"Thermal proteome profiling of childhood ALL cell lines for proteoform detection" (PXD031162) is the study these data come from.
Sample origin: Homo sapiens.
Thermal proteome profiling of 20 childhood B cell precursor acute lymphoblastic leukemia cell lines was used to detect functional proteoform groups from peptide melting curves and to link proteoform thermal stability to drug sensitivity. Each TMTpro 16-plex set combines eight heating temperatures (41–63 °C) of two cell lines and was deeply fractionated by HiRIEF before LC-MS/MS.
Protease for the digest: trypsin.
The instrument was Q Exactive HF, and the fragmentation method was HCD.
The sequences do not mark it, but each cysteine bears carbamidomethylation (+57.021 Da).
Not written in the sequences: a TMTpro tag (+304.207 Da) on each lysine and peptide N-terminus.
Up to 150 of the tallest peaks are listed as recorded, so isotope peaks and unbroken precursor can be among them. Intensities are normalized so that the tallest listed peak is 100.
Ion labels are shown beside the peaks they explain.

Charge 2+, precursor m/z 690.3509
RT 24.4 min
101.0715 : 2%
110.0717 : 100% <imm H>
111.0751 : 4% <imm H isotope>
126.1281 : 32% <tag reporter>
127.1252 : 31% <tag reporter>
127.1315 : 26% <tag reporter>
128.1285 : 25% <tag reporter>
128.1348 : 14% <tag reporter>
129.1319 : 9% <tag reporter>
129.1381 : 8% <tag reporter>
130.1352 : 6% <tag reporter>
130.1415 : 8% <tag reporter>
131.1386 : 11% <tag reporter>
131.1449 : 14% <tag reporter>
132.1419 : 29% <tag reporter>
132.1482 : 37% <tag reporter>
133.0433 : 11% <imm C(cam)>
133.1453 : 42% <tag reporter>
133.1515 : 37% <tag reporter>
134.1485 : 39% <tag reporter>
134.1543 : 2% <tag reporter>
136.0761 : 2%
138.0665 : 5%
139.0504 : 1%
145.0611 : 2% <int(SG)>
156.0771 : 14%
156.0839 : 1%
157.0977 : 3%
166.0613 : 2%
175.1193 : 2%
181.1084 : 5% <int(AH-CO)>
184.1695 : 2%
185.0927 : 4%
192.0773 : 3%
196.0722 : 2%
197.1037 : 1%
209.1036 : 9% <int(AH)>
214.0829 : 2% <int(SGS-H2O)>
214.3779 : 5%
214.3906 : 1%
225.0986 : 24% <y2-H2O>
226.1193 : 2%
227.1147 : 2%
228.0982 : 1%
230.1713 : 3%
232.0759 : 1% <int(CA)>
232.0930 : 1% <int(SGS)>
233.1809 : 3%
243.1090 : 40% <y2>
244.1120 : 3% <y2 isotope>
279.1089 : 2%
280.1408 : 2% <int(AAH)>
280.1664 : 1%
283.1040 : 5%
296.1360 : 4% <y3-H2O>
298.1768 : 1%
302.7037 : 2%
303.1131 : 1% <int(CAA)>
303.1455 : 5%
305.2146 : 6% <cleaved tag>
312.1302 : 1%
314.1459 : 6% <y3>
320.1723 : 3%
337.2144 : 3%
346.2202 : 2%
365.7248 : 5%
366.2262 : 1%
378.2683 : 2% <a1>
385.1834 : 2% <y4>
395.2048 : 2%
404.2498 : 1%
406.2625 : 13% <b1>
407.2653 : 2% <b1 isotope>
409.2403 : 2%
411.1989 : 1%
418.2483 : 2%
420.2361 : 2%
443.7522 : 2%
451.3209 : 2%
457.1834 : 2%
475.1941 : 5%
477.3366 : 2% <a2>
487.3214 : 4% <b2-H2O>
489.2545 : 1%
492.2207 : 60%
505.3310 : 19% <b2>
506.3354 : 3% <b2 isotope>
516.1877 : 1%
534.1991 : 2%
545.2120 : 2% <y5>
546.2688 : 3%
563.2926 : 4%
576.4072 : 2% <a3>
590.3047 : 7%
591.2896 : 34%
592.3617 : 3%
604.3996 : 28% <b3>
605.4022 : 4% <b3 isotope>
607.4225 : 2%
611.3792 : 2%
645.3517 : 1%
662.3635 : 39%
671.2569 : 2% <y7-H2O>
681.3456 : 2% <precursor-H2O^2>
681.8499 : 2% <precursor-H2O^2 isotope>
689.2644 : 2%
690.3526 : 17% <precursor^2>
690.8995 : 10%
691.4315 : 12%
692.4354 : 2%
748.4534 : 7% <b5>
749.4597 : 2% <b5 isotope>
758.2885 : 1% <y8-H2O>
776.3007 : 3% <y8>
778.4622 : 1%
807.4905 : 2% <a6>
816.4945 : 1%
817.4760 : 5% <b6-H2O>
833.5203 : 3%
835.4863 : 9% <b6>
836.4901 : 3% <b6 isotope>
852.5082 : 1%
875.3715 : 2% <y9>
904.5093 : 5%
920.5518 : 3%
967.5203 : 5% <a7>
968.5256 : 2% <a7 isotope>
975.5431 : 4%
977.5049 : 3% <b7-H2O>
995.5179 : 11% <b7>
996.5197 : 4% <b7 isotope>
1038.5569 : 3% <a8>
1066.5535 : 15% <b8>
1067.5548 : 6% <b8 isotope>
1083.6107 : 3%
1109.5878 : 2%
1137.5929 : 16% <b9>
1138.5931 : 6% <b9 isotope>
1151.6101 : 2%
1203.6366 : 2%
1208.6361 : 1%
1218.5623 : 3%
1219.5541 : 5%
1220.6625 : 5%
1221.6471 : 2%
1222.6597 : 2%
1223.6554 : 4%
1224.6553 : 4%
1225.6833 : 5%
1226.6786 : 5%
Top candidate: TVVSGSCAAHS
Chance of being right: 0.99
Modified residues: only the fixed ones
Monoisotopic mass: 1378.6836 Da
Cleavages seen: 8 of 10
Species: Homo sapiens
Neutral mass: 1378.687 Da
Residues the ladder does not order: S4-G5, H10-S11